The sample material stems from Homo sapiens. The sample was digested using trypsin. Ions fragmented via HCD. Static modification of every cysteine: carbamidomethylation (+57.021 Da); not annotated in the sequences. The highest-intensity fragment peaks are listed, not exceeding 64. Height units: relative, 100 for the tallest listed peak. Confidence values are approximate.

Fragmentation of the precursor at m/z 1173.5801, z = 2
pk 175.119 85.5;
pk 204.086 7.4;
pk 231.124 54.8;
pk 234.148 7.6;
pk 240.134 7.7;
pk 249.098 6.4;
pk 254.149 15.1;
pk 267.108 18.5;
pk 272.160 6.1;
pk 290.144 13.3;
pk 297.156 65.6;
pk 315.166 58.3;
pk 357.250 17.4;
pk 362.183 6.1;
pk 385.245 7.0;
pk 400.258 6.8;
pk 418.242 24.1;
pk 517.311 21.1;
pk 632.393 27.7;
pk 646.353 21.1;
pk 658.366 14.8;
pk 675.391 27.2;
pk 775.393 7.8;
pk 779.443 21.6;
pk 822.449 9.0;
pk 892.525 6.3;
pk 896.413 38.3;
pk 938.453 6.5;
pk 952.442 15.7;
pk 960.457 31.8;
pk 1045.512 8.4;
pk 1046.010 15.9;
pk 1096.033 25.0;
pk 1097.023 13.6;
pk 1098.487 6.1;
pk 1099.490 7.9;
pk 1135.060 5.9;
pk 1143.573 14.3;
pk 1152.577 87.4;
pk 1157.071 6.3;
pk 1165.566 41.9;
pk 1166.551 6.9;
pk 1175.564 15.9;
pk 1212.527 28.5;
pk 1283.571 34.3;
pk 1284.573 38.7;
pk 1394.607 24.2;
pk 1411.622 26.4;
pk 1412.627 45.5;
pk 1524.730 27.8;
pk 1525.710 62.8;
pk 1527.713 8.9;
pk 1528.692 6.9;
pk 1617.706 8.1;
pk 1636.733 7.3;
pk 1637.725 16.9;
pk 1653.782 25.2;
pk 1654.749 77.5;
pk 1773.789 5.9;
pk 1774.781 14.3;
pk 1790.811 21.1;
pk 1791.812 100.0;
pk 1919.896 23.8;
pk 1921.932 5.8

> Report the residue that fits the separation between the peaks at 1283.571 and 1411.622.
Peak-to-peak difference 128.051; matches glutamine (Q), residue mass 128.059.

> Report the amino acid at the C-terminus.
It is arginine (R).

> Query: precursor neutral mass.
2345.146 Da, found by subtracting 1.00728 from the m/z and multiplying the difference by 2.

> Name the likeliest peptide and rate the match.
[Carbamyl]-LTGIKHELQANCYEEVKDR - 0.99

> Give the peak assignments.
y1	175.12
b2-H2O	240.13
int. TGI-H2O	254.15
int. TGI	272.16
y2	290.14
b3-H2O	297.16
b3	315.17
int. TGIK	400.26
y3	418.24
y4	517.31
y5	646.35
b6-H2O	675.39
y6	775.39
b7	822.45
y7	938.45
y8	1098.49
y8 isotope	1099.49
y9	1212.53
y10	1283.57
y10 isotope	1284.57
y11-NH3	1394.61
y11	1411.62
y12	1524.73
y13-NH3	1636.73
y13	1653.78
y14-NH3	1773.79
y14	1790.81

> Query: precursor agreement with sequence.
Theory gives m/z 1173.5790; the error is then +1.0 ppm.

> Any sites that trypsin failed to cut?
Yes: after K5 and K17 (2 in all).

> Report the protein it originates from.
Cofilin-1 (CFL1, P23528), residues 128 to 146.

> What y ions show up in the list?
y1, y2, y3, y4, y5, y6, y7, y8, y9, y10, y11, y12, y13 and y14.